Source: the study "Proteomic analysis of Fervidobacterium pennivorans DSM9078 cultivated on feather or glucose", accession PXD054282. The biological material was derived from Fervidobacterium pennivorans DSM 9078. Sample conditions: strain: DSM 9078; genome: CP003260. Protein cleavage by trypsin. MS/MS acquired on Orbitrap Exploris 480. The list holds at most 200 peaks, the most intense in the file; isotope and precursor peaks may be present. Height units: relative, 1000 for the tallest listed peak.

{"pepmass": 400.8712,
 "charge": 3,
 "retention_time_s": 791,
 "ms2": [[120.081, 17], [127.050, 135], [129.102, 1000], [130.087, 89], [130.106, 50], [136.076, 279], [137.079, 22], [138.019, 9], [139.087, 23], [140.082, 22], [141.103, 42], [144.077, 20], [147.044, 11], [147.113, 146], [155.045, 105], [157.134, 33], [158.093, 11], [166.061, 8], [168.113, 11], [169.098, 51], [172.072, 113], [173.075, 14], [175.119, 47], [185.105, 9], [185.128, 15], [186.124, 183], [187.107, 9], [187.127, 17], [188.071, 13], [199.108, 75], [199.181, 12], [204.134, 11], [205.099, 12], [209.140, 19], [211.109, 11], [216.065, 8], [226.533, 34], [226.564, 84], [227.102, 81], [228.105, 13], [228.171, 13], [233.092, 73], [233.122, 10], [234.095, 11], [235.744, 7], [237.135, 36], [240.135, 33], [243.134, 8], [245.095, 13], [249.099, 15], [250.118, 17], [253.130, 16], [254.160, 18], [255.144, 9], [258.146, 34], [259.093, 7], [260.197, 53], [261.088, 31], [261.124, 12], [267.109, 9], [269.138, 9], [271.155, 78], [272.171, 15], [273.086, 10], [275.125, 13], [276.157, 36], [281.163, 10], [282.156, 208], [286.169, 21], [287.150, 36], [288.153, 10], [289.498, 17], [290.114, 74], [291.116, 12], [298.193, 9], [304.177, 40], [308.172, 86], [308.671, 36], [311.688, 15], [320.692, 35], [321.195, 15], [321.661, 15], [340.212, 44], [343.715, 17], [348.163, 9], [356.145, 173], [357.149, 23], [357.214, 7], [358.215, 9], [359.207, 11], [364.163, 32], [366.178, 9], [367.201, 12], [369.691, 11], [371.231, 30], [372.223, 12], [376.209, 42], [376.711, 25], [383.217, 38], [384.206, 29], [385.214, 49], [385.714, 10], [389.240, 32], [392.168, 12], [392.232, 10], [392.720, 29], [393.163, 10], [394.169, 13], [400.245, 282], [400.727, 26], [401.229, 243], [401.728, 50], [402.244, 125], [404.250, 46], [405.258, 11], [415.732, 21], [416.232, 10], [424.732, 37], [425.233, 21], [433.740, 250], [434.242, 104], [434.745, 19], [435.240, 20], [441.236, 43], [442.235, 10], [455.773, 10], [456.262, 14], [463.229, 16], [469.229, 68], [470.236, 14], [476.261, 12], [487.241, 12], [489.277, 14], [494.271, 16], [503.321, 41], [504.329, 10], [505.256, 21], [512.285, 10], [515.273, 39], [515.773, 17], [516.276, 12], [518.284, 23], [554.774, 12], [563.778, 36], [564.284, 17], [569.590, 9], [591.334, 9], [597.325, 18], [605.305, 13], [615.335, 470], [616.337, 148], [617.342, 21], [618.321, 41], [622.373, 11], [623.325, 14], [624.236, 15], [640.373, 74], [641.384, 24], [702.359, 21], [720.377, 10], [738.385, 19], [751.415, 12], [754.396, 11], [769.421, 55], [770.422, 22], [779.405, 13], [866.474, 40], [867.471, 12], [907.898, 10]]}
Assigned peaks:
129.102 y1-H2O
136.076 Y immonium
433.740 y7++
147.113 y1
172.072 b2
155.045 b2-NH3
434.242 y7++ isotope
130.087 y1-NH3
640.373 y5
769.421 y6
130.106 y1-H2O isotope
385.214 y6++
404.250 y3
376.209 y6-H2O++
503.321 y4
866.474 y7
515.273 y8++
424.732 y7-H2O++
276.157 y2
563.778 y9-NH3++
320.692 y5++
258.146 y2-H2O
364.163 PEH internal
376.711 y6-H2O++ isotope
137.079 Y immonium isotope
770.422 y6 isotope
425.233 y7-H2O++ isotope
144.077 a2
434.745 y7++ 2nd isotope
289.498 y7+++
515.773 y8++ isotope
564.284 y9-NH3++ isotope
494.271 EHVK internal
463.229 b8++
311.688 y5-H2O++
321.195 y5++ isotope
173.075 b2 isotope
516.276 y8++ 2nd isotope
867.471 y7 isotope
751.415 y6-H2O
622.373 y5-H2O
385.714 y6++ isotope
504.329 y4 isotope
366.178 EHV internal
357.214 VKE internal
Peptide candidates:
  GNYPEHVKEK (very high, 99%)
Mods: none
Share of listed intensity explained: 40%
Cleavages seen: 8 of 9
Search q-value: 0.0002
Source protein: Lon protease (lon, H9UA14)
Location: 286-295
Organism: Fervidobacterium pennivorans
Residues whose order the peaks leave open: G1-N2